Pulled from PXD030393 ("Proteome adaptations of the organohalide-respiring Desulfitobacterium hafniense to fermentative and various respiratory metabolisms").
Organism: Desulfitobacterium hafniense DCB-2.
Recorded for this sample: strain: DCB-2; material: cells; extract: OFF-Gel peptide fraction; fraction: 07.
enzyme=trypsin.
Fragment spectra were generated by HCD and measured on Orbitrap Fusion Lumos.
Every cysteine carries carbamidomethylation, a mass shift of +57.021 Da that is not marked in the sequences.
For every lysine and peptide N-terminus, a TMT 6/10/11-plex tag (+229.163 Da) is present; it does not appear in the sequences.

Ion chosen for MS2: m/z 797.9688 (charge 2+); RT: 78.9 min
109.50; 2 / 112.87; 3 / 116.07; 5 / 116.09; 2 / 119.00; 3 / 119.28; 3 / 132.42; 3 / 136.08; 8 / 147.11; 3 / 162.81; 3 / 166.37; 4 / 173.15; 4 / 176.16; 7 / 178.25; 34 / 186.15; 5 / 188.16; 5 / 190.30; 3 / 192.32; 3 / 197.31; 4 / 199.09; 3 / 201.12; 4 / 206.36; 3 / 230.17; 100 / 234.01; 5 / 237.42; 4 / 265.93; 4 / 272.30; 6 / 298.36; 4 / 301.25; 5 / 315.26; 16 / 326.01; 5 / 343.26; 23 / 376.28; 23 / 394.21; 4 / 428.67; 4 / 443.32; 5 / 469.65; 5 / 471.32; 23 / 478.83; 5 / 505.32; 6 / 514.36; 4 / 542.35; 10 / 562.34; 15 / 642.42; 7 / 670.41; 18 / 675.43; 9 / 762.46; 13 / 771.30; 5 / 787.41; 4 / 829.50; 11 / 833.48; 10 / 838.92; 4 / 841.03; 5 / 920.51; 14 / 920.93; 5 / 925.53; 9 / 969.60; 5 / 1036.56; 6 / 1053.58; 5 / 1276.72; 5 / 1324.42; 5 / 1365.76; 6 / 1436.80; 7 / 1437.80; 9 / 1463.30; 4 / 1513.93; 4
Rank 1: IQAQYSLGEK
Match probability: 99%
PTMs: only the fixed ones | Monoisotopic mass: 1593.9132 Da | Precursor mass error: +6.2 ppm | Cleavages seen: 9 of 9 | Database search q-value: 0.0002 | Protein: Dephospho-CoA kinase (coaE, B8FU86) | Taxon: Desulfitobacterium hafniense | Neutral mass: 1593.923 Da | Order not fixed by the main ion series: none
Annotation:
- 376.28: y1
- 505.32: y2
- 562.34: y3
- 675.43: y4
- 762.46: y5
- 925.53: y6
- 1053.58: y7
- 343.26: b1
- 471.32: b2
- 542.35: b3
- 670.41: b4
- 833.48: b5
- 920.51: b6
- 1036.56: y7-NH3
- 315.26: a1
- 443.32: a2
- 514.36: a3
- 642.42: a4
- 136.08: imm. Y
- 230.17: whole tag